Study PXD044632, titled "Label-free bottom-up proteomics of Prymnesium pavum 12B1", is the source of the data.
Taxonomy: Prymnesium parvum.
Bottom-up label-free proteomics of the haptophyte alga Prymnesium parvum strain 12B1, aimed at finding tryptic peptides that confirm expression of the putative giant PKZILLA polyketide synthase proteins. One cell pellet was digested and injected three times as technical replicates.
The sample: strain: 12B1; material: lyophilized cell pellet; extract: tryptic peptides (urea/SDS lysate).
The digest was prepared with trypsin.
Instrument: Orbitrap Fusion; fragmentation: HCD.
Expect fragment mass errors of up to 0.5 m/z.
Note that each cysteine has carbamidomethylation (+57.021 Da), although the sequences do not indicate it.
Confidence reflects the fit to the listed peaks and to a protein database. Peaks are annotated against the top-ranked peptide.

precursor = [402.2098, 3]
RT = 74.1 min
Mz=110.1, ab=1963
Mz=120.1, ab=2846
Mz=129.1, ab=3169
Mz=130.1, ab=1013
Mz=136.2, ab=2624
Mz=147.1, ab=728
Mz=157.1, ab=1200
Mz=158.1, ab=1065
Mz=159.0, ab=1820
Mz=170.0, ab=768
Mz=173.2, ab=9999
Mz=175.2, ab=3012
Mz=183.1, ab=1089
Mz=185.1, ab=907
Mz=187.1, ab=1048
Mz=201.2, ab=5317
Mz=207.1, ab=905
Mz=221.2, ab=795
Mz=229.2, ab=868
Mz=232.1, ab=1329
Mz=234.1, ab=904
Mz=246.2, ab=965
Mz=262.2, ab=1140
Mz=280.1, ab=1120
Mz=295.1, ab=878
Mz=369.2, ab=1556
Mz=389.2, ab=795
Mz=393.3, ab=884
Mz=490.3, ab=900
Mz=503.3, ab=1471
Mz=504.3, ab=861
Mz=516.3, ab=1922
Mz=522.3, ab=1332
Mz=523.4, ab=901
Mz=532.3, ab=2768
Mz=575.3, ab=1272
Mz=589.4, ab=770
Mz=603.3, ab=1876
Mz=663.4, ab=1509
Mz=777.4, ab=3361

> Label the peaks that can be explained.
110.1 is Imm-H, 120.1 is Imm-F, 129.1 is b2+, 157.1 is y1-H2O+, 175.2 is y1+, 185.1 is y3++, 232.1 is y2+, 369.2 is y3+, 389.2 is y6++, 516.3 is y4+, 663.4 is y5+, 777.4 is y6+

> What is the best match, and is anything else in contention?
  AGVSINFFHGR 99%

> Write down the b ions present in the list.
b2.

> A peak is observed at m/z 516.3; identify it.
Assignment for m/z 516.3: y4+, i.e. the last 4 residues (FHGR), charge 1+.